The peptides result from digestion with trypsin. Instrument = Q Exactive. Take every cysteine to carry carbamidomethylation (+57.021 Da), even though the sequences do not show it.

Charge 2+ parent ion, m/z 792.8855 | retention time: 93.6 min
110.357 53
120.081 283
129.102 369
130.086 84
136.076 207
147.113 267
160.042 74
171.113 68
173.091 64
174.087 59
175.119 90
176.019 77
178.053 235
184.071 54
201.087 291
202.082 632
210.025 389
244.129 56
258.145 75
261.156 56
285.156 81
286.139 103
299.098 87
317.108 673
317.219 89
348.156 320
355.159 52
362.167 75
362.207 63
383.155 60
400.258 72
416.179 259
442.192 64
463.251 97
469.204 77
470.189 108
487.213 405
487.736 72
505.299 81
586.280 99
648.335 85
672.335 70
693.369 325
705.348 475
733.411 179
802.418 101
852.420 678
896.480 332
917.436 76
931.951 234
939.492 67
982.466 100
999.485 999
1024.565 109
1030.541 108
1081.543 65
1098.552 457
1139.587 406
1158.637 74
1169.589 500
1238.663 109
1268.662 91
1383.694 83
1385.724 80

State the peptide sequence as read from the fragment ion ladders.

The neutral mass calculated from the precursor m/z 792.8855 and charge 2+ is 1583.756 Da.

y series | from C-terminus | start H2O + H+ (19.018):
y1 147.113: +128.095 = K
y2 261.156: +114.043 = N
y3 362.207: +101.051 = T
y4 463.251: +101.044 = T
y6 648.335: +185.084 = a mass that would fit A + N, or G + Q
y7 705.348: +57.013 = G
y8 852.420: +147.072 = F
y9 999.485: +147.065 = F
y10 1098.552: +99.067 = V
y11 1169.589: +71.037 = A
y12 1268.662: +99.073 = V
y13 1383.694: +115.032 = D
Delta mass, final y ion to intact peptide (MH+): 201.07 = a mass that would fit N + S

b series | from N-terminus | start H+ (1.007):
b2 202.082: +201.075 = a mass that would fit N + S
b3 317.108: +115.026 = D
b4 416.179: +99.071 = V
b5 487.213: +71.034 = A
b6 586.280: +99.067 = V

Sequence with mass gaps: <201.075>DVAVFFG<185.084>TTNK.

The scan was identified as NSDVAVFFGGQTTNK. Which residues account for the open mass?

201.075: NS, 201.075 by calculation
185.084: GQ, 185.080 by calculation
Whole peptide: calculated 1583.758 Da, measured 1583.756.

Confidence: very high, 99%
Peaks accounted for: [(999.49, "y9"), (852.42, "y8"), (317.11, "b3"), (202.08, "b2"), (1169.59, "y11"), (705.35, "y7"), (1098.55, "y10"), (487.21, "b5"), (129.10, "y1-18"), (120.08, "Imm-F"), (147.11, "y1"), (416.18, "b4"), (470.19, "b5-17"), (286.14, "int. DVA"), (982.47, "y9-17"), (586.28, "b6"), (463.25, "y4"), (1268.66, "y12"), (299.10, "b3-18"), (648.34, "y6"), (130.09, "y1-17"), (1383.69, "y13"), (469.20, "b5-18"), (171.11, "int. VA"), (1081.54, "y10-17"), (362.21, "y3"), (174.09, "a2"), (244.13, "y2-17"), (261.16, "y2"), (184.07, "b2-18")]